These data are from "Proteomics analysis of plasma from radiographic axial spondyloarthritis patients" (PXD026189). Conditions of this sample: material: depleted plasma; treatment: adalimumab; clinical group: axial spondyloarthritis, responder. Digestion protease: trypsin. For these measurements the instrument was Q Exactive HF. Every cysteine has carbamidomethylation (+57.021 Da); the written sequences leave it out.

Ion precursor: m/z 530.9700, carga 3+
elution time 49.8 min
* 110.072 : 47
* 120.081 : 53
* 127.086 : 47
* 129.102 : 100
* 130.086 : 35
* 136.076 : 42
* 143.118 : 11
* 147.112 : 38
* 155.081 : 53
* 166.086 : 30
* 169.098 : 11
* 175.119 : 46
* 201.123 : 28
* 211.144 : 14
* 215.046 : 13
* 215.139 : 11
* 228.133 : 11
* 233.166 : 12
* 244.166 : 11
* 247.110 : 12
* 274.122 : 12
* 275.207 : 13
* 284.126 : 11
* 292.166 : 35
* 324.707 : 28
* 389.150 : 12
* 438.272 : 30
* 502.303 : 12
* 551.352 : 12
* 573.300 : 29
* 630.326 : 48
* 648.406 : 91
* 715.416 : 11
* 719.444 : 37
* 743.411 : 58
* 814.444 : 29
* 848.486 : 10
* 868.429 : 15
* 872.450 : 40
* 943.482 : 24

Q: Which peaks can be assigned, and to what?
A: 129.102 [y(1)-H2O] | 130.086 [y(1)-NH3] | 136.076 [imm. Y] | 147.112 [y(1)] | 169.098 [int AP] | 211.144 [int PL] | 274.122 [int IC] | 275.207 [y(2)] | 292.166 [int YK] | 324.707 [y(5)^2] | 389.150 [int CLD] | 438.272 [y(3)] | 502.303 [int PLYK] | 551.352 [y(4)] | 630.326 [b(5)] | 648.406 [y(5)] | 715.416 [a(6)] | 719.444 [y(6)] | 743.411 [b(6)] | 848.486 [y(7)] | 872.450 [b(7)] | 943.482 [b(8)]

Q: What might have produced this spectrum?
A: KICLDLQ(+0.98)APLYKK (prob. 99%)